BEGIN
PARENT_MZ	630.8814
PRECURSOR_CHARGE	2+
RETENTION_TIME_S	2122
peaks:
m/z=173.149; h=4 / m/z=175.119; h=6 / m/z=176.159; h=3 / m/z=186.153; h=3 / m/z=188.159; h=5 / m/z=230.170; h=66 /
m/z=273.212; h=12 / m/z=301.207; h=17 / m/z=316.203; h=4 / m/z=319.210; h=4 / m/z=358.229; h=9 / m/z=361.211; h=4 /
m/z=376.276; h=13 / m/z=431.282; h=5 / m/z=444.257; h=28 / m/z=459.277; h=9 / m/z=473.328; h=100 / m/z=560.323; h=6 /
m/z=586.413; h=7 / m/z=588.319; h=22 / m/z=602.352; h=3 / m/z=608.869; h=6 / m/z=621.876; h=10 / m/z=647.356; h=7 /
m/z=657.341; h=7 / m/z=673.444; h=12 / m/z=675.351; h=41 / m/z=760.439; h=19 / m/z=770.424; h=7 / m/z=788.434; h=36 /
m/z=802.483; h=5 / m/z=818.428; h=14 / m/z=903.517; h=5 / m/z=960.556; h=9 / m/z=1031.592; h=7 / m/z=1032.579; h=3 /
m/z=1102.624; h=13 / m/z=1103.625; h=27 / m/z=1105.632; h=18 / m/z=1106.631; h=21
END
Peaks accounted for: y2 473.328; whole tag 230.170; b5 675.351; b6 788.434; b4 588.319; a6 760.439; b1 301.207; y1 376.276; y4 673.444; a1 273.212; parent-18^2+ 621.876; y7 960.556; b2 358.229; b3 459.277; b5-18 657.341; b6-18 770.424; y3 586.413; a5 647.356; a4 560.323; a3 431.282; y5 802.483
Sequence: [TMT6plex]-AGTESLPK[TMT6plex] [99%]
Modified residues: a TMT 6/10/11-plex tag on the N-terminus and a TMT 6/10/11-plex tag on K8 | Elemental formula: C50[13C]8H99N11[15N]2O17 | Bonds covered: 7 of 7 | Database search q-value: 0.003 | Observed mass: 1259.748 Da | Termini: one end was not made by the enzyme

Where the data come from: Species listed for the study: Homo sapiens and Mus musculus. Sample conditions: method: TMT isobaric labelling, high pH reversed-phase fractionation, nanoLC-MS/MS DDA; fraction: fraction 10. Protease: trypsin. Fragmentation type: HCD.